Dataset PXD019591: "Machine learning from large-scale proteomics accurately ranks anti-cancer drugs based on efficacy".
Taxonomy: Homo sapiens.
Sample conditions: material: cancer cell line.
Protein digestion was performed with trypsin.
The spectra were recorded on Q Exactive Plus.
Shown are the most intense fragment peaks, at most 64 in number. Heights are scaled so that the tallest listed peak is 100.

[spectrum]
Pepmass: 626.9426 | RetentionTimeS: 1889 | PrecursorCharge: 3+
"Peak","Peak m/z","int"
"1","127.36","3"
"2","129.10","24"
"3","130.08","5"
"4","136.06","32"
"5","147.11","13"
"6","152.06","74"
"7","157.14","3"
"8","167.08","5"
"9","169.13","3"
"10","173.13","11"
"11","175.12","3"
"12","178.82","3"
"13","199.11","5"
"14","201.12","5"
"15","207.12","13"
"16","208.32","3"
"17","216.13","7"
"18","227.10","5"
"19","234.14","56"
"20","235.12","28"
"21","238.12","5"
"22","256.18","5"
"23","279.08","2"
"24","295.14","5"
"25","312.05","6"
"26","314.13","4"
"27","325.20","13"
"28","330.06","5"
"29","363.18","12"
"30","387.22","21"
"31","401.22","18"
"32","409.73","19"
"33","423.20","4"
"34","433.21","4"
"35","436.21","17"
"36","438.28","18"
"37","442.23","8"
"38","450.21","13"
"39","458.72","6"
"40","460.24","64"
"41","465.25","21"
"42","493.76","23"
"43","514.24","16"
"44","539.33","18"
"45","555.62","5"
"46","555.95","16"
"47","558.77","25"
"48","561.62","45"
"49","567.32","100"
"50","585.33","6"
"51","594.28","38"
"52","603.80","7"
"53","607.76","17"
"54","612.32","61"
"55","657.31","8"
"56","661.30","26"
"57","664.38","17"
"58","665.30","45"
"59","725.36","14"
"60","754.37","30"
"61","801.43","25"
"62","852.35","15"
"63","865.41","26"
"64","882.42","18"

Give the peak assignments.
ion	m/z
y1-H2O	129.10
y1-NH3	130.08
y1	147.11
internal EP-CO	199.11
internal PH-CO	207.12
y2-H2O	216.13
internal EP	227.10
y2	234.14
internal PH	235.12
b2	256.18
internal PES	314.13
b3-H3PO4	325.20
internal PHQ	363.18
b7-H3PO4²⁺	401.22
b4-H3PO4	438.28
y4-H2O	442.23
b7²⁺	450.21
y4	460.24
b8-H3PO4²⁺	465.25
b9-H3PO4²⁺	493.76
b8²⁺	514.24
y11-H3PO4²⁺	558.77
b5-H3PO4	567.32
parent-H3PO4³⁺	594.28
y11²⁺	607.76
b12-H3PO4²⁺	661.30
b6-H3PO4	664.38
b5	665.30
y8-H3PO4	754.37
b7-H3PO4	801.43
y8	852.35
y9-H3PO4	882.42

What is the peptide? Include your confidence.
RVS[Phospho]LEPHQGPGT[Phospho]PESK (prob. 99%)

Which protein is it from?
Nuclear mitotic apparatus protein 1 (NUMA1, Q14980), residues 1989 to 2004.

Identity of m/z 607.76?
The ion at m/z 607.76 is y11²⁺, corresponding to the last 11 residues (PHQGPGTPESK), charge 2+.

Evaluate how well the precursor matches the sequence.
By calculation the m/z is 626.9431, which means an error of -0.8 ppm.

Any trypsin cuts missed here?
1, C-terminal to R1.